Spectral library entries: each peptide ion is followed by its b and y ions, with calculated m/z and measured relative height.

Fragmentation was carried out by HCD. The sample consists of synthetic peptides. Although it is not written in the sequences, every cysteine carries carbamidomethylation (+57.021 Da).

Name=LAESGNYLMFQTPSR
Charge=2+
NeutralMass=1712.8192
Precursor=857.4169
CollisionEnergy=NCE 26
m/z	I	label
175.12	3	y1
185.13	33	b2
262.15	2	y2
314.17	15	b3
359.20	61	y3
401.20	7	b4
458.22	4	b5
460.25	52	y4
572.27	10	b6
588.31	37	y5
657.32	1	y11^2+
700.84	5	y12^2+
735.38	83	y6
765.36	12	y13^2+
800.87	5	y14^2+
848.41	36	b8
866.42	100	y7
979.50	95	y8
1126.52	6	b10
1142.57	35	y9
1254.58	8	b11
1256.61	19	y10
1313.63	23	y11
1355.63	7	b12
1400.66	29	y12
1529.71	7	y13

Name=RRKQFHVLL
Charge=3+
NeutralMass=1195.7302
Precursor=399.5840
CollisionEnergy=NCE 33
m/z	I	label
132.10	6	y1
245.19	7	y2
313.21	1	b2
358.72	1	b5^2+
427.25	100	b6^2+
476.78	41	b7^2+
533.33	5	b8^2+
716.43	3	b5
853.49	2	b6

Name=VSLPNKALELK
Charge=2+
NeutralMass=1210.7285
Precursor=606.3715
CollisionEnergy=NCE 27
m/z	I	label
147.11	16	y1
187.11	18	b2
260.20	37	y2
300.19	2	b3
389.24	4	y3
397.24	1	b4
408.25	2	y7^2+
456.78	93	y8^2+
476.78	2	b9^2+
502.32	4	y4
511.29	1	b5
513.32	49	y9^2+
533.32	1	b10^2+
556.84	31	y10^2+
573.36	8	y5
639.38	1	b6
701.46	4	y6
710.42	2	b7
815.50	7	y7
823.50	3	b8
912.55	100	y8
952.55	20	b9
1025.64	8	y9
1065.63	6	b10
1112.67	5	y10

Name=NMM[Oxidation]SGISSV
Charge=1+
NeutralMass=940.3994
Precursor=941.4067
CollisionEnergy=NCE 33
m/z	I	label
118.09	7	y1
246.09	95	b2
292.15	25	y3
393.13	100	b3
480.16	17	b4
537.18	76	b5
650.26	22	b6

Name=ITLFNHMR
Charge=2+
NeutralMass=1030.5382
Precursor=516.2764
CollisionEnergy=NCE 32
m/z	I	label
175.12	12	y1
215.14	43	b2
279.13	4	y4^2+
306.16	12	y2
328.22	1	b3
352.67	23	y5^2+
409.21	50	y6^2+
443.22	16	y3
459.73	61	y7^2+
475.29	1	b4
557.26	48	y4
589.33	1	b5
704.33	100	y5
726.39	1	b6
817.41	91	y6
857.43	1	b7
918.46	50	y7

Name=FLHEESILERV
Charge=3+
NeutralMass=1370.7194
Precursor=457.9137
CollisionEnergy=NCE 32
m/z	I	label
118.09	2	y1
258.66	5	y4^2+
274.19	10	y2
328.66	1	b5^2+
372.17	3	b6^2+
398.22	17	b3
403.23	44	y3
516.31	100	y4
527.26	8	b4
556.29	3	y9^2+
612.83	1	y10^2+
629.40	8	y5
656.30	11	b5
716.43	3	y6
743.34	23	b6
845.47	1	y7
856.42	2	b7
974.52	3	y8

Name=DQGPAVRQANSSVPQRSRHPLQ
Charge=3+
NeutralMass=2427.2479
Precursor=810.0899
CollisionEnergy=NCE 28
m/z	I	label
147.08	100	y1
357.21	63	y3
494.27	35	y4
559.81	51	y9^2+
609.35	32	y10^2+
737.41	26	y6
788.92	36	y14^2+
852.95	56	y15^2+
968.00	94	b18^2+
1085.05	66	b20^2+

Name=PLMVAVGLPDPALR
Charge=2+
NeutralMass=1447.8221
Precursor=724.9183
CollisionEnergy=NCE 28
m/z	I	label
175.12	35	y1
211.14	58	b2
288.20	34	y2
342.18	51	b3
441.25	39	b4
456.29	70	y4
512.29	57	b5
611.36	34	b6
668.37	100	y6
668.38	100	b7
781.46	35	y7
781.46	35	b8
838.48	96	y8
937.55	50	y9
1008.58	46	y10
1238.69	18	y12

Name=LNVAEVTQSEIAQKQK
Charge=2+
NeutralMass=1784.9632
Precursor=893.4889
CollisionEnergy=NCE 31
m/z	I	label
147.11	6	y1
228.13	100	b2
275.17	16	y2
327.20	60	b3
398.24	24	b4
403.27	27	y3
527.28	32	b5
531.32	18	y4
580.82	6	y10^2+
602.36	36	y5
626.35	19	b6
630.35	7	y11^2+
694.87	8	y12^2+
715.45	17	y6
727.40	8	b7
730.39	34	y13^2+
779.93	29	y14^2+
820.44	2	b15^2+
836.95	14	y15^2+
844.49	15	y7
855.46	5	b8
931.52	40	y8
942.49	2	b9
1059.58	25	y9
1071.53	2	b10
1160.63	94	y10
1184.62	2	b11
1259.70	45	y11
1388.74	34	y12
1459.78	25	y13
1558.84	5	y14

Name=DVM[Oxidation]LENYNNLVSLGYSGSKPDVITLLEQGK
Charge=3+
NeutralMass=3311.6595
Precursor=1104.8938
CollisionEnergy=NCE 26
m/z	I	label
147.11	7	y1
215.10	17	b2
332.19	6	y3
362.14	100	b3
461.24	11	y4
475.22	20	b4
574.32	9	y5
604.26	22	b5
881.37	13	b7
896.48	25	y17^2+
953.02	9	y18^2+
996.54	61	y19^2+
1046.07	12	y20^2+
1099.53	67	b20^2+
1102.61	9	y21^2+
1206.57	14	b22^2+
1212.68	22	y11
1216.66	26	y23^2+
1298.19	22	y24^2+
1419.73	19	y26^2+
1476.27	17	y27^2+

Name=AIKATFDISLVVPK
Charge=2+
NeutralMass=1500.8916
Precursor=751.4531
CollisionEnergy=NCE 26
m/z	I	label
147.11	2	y1
185.13	4	b2
244.17	87	y2
313.22	8	b3
343.23	19	y3
384.26	28	b4
442.30	4	y4
485.31	11	b5
530.81	2	b10^2+
555.39	3	y5
580.34	4	b11^2+
629.87	2	b12^2+
632.38	6	b6
642.42	8	y6
659.39	100	y12^2+
715.93	6	y13^2+
747.40	6	b7
755.50	8	y7
860.49	7	b8
870.53	12	y8
947.52	5	b9
1017.60	24	y9
1060.60	7	b10
1118.65	43	y10
1159.67	19	b11
1189.68	52	y11
1258.74	42	b12
1317.78	11	y12

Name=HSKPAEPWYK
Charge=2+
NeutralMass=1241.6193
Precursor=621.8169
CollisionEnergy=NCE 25
m/z	I	label
147.11	13	y1
225.10	86	b2
310.18	21	y2
353.19	29	b3
445.72	3	y7^2+
467.23	10	b8^2+
496.26	3	y3
509.77	8	y8^2+
521.28	2	b5
548.76	41	b9^2+
553.29	17	y9^2+
593.31	50	y4
650.33	32	b6
722.35	3	y5
747.38	1	b7
793.39	3	y6
890.44	100	y7
933.46	16	b8
1018.54	47	y8
1096.52	11	b9
1105.57	27	y9